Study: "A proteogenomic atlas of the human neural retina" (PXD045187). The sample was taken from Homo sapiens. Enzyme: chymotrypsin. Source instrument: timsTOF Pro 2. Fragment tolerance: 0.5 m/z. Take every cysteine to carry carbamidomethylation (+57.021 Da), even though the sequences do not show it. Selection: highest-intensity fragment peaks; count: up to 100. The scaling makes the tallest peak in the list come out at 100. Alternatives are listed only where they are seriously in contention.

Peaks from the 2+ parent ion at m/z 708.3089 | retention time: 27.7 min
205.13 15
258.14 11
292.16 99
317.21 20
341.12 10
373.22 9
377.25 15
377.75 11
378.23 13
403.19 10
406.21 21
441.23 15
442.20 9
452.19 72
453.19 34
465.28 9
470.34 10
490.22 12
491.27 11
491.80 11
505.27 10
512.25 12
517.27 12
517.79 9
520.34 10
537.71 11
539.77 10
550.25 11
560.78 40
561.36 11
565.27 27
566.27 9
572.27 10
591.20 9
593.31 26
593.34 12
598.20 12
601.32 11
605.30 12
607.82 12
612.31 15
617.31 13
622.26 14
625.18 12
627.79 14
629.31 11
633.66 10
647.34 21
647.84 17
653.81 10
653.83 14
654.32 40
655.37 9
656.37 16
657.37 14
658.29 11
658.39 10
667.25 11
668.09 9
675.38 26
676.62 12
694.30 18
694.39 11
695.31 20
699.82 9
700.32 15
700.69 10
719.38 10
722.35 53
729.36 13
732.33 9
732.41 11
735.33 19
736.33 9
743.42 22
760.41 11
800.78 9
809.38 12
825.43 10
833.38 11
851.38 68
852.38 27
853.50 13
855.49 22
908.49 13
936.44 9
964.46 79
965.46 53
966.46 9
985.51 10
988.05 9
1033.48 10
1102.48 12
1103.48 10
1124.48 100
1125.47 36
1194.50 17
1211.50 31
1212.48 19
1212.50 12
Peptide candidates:
* TKFSEEELCSW, high
Modifications: only the fixed ones; Formula: C62H90N14O22S; Calculated monoisotopic mass: 1414.6075 Da; Matched intensity: 42%; Cleavages seen: 7 of 10; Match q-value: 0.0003; From protein: Recoverin (RCVRN, P35243); Measured neutral mass: 1414.603 Da; Residues whose order the peaks leave open: T1-F3, S4-E5
Fragment assignments:
y(1) 205.13
y(2) 292.16
y(3) 452.19
y(4) 565.27
y(5) 694.30
b(3) 377.25
b(5) 593.31
b(6) 722.35
b(7) 851.38
b(8) 964.46
b(9) 1124.48
b(10) 1211.50
b(7)-H2O 833.38
b(10)-NH3 1194.50
y(4) iso1 566.27
b(7) iso1 852.38
b(8) iso1 965.46
b(9) iso1 1125.47
b(10) iso1 1212.48